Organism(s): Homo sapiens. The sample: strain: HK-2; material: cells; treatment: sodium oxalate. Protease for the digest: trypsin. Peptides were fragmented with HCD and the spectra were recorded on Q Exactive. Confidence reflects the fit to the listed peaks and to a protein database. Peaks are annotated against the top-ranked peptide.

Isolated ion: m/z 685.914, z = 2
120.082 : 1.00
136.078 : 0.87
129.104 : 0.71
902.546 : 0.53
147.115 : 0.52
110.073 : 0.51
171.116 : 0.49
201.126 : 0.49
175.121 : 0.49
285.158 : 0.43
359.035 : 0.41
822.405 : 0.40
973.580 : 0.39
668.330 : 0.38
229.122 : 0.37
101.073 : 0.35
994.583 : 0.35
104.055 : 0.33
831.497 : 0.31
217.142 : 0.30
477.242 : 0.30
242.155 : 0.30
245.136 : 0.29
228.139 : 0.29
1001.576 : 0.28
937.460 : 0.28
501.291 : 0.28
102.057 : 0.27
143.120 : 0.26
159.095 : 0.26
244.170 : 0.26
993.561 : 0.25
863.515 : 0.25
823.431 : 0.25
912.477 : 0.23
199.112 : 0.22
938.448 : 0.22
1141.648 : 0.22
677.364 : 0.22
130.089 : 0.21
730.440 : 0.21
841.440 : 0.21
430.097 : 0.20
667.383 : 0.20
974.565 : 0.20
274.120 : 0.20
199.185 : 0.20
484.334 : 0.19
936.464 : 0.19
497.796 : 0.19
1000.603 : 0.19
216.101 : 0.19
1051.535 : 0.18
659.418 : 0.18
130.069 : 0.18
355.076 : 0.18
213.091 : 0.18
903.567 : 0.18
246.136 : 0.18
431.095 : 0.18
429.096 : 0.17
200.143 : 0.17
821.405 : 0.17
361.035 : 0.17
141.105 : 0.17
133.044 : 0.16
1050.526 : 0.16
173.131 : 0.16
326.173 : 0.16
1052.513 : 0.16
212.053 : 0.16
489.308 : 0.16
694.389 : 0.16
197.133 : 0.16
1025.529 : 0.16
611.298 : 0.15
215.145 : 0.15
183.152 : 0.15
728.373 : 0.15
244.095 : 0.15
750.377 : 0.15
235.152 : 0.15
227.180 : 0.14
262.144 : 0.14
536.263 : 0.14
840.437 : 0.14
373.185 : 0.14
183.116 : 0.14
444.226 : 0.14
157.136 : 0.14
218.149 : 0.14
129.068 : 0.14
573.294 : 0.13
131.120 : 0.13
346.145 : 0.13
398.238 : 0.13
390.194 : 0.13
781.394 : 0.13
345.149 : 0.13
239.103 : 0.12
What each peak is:
* 147.12 = y1+
* 489.31 = y5+
* 659.42 = y7+
* 730.44 = y8+
* 831.50 = y9+
* 902.55 = y10+
* 973.58 = y11+
* 171.12 = b2+
* 285.16 = b3+
* 398.24 = b4+
* 129.10 = y1-H2O+
* 130.09 = y1-NH3+
* 694.39 = b8-H2O+
* 143.12 = a2+
First choice: GLNLAATAAVTAAVK (confidence 98%)
PTMs: none | Molecular formula: C60H107N17O19 | From protein: Receptor expression-enhancing protein 3 (REEP3, Q6NUK4) | Position in protein: 125-139 | Taxon: Homo sapiens | Peptide ends: one end was not made by the enzyme | Residues whose order the peaks leave open: G1-L2, A9-V10, T11-V14